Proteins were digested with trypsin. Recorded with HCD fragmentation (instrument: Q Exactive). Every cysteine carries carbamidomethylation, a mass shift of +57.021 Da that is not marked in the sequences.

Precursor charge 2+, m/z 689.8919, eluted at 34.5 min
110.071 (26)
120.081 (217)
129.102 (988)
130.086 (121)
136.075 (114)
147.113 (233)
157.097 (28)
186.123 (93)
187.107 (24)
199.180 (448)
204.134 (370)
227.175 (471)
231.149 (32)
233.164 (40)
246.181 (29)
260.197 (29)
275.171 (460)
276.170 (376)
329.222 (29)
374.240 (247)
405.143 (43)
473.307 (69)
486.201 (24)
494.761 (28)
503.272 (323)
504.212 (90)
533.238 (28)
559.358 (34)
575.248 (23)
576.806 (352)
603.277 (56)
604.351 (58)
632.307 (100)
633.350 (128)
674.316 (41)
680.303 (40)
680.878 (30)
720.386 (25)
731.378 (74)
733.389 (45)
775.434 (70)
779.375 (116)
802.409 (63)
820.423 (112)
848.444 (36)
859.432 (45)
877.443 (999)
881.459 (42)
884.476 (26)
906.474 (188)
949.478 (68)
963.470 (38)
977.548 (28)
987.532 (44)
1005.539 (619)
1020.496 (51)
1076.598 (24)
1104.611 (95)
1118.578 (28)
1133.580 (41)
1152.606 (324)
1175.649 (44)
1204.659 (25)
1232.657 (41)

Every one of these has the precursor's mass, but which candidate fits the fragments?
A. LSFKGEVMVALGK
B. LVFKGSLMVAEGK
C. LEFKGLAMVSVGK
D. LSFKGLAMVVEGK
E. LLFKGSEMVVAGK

Answer E: LLFKGSEMVVAGK.

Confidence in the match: 0.99
Ion assignments: y9 (877.44); y1-18 (129.10); b9 (1005.54); b2 (227.18); y3 (275.17); a2 (199.18); int FK (276.17); y2 (204.13); y11(2+) (576.81); y11 (1152.61); b9(2+) (503.27); b3 (374.24); y1 (147.11); Imm-F (120.08); b8 (906.47); y12(2+) (633.35); y1-17 (130.09); y8 (820.42); b10 (1104.61); y2-18 (186.12); b7 (775.43); y5 (473.31); y8-18 (802.41); y6 (604.35); y9-18 (859.43); y7 (733.39); b11 (1175.65); b9-18 (987.53); int GSEM (405.14); b5 (559.36); b9-17(2+) (494.76); a9 (977.55); y2-17 (187.11)